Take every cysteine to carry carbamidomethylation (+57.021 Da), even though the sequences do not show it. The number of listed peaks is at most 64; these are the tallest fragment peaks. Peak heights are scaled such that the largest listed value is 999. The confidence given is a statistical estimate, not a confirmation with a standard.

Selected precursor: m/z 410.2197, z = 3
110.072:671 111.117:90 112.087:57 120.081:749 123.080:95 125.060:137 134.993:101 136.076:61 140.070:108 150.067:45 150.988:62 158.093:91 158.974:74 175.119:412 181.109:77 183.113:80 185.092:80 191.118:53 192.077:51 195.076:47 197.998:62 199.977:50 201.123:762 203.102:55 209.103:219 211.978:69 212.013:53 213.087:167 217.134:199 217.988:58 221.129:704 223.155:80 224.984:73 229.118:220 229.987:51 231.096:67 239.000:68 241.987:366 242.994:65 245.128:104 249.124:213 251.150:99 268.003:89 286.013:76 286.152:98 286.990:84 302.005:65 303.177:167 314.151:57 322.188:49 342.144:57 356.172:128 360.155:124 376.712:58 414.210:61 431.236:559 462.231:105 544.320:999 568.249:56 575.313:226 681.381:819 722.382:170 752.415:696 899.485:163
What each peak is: 544.320 (y4), 681.381 (y5), 201.123 (a2), 120.081 (F immonium), 221.129 (internal TF-CO), 752.415 (y6), 110.072 (H immonium), 431.236 (y3), 175.119 (y1), 229.118 (b2), 209.103 (internal AH), 249.124 (internal TF), 303.177 (y2), 213.087 (internal ET-H2O), 899.485 (y7), 356.172 (internal FAH), 251.150 (internal HL), 286.152 (y2-NH3), 158.093 (y1-NH3), 223.155 (internal HL-CO), 181.109 (internal AH-CO), 231.096 (internal ET), 414.210 (y3-NH3), 376.712 (y6^2), 112.087 (R-NH3 immonium), 203.102 (internal ET-CO), 322.188 (internal AHL)
Sequence: VETFAHLQQR (99%)
Precursor mass error: +1.0 ppm | Backbone bonds with an ion: 8 of 9 | Species: Synechococcus elongatus | Neutral mass: 1227.637 Da | Stretches of unproven order: V1-E2

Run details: The sample was obtained from Synechococcus elongatus PCC 7942 = FACHB-805. Recorded for this sample: strain: PCC 7942; material: cells; genotype: sucrose export strain (CscB-SPS); extract: streptavidin-enriched biotinylated proteins; comparison: RpaA-APEX2 bait versus parent strain without fusion. Protease used: trypsin. The instrument in this experiment was Q Exactive. The software merged each recognised isotope cluster into one peak at charge 1.